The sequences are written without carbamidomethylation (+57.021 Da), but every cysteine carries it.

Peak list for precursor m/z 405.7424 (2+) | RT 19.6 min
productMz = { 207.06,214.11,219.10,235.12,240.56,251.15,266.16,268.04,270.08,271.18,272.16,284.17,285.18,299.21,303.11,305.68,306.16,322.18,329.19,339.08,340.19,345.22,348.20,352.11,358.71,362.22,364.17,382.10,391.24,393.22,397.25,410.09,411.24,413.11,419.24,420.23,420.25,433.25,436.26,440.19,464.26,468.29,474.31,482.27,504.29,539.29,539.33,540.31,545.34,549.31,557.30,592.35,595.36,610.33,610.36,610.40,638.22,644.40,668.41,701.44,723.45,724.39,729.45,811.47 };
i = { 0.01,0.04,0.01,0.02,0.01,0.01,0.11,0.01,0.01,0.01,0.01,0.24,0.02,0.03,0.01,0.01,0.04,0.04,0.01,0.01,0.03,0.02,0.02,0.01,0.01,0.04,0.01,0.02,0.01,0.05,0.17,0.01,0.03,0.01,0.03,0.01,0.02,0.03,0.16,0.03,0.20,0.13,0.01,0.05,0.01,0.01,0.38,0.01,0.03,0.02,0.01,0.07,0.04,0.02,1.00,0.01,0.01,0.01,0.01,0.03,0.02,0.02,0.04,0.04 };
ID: SLAAALHK (confidence 0.99)
Modifications: none
Molecular formula: C36H63N11O10
Monoisotopic mass: 809.4759 Da
Precursor error: -7.0 ppm
Share of listed intensity explained: 62%
Bonds covered: 6 of 7
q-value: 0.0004
Measured neutral mass: 809.470 Da
Cleavage: one end was not made by the enzyme
Order not fixed by the main ion series: H7-K8
Ions assigned:
y2-H2O 266.16
b3 272.16
y2 284.17
y6++ 305.68
internal ALH 322.18
y7++ 362.22
internal AALH 393.22
y3 397.25
y4 468.29
y5 539.33
y6 610.36
y7 723.45

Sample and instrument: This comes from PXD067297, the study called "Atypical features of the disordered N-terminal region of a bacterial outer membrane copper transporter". Material from Caulobacter vibrioides NA1000 was analysed. Sample conditions: strain: NA1000; medium: PYE. The proteins had been digested by trypsin. The mass spectrometer was timsTOF Pro.